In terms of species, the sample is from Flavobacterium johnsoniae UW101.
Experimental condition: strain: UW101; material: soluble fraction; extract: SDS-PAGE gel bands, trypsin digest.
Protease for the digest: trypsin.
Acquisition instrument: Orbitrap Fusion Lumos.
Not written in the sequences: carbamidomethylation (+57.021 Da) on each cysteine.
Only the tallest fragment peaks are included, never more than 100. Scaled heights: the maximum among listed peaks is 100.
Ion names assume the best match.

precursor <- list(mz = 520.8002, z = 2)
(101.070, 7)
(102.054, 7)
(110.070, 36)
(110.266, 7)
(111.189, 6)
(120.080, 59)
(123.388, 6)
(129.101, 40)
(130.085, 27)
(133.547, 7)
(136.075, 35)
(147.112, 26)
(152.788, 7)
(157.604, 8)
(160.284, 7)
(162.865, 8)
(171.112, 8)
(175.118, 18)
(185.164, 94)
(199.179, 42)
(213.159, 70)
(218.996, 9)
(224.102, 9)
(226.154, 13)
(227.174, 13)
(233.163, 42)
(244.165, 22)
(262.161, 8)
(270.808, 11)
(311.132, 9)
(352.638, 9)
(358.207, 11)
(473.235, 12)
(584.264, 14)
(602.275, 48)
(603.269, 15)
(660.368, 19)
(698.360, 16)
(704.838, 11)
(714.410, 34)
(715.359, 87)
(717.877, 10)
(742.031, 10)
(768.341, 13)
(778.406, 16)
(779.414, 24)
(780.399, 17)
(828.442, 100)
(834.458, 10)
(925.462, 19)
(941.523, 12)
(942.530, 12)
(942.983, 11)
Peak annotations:
| m/z | ion |
|---|---|
| 102.054 | imm(E) |
| 129.101 | y_1-H2O |
| 130.085 | y_1-NH3 |
| 147.112 | y_1 |
| 185.164 | a_2 |
| 199.179 | internal LI-CO |
| 213.159 | b_2 |
| 226.154 | y_2-H2O |
| 227.174 | internal LI |
| 244.165 | y_2 |
| 358.207 | y_3 |
| 473.235 | y_4 |
| 584.264 | y_5-H2O |
| 602.275 | y_5 |
| 715.359 | y_6 |
| 828.442 | y_7 |
| 941.523 | y_8 |
| 942.530 | y_8 isotope |
Best match: VLIIEDNPK
ID confidence: 99%
Other contenders: nothing close
Chemical formula: C47H81N11O15 | Theoretical neutral mass: 1039.5914 Da | Error: -5.3 ppm | Bonds covered: 8 of 8 | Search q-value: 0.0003 | Source protein: histidine kinase (Fjoh_3354, A5FEK4) | Species: Flavobacterium johnsoniae | Neutral mass: 1039.586 Da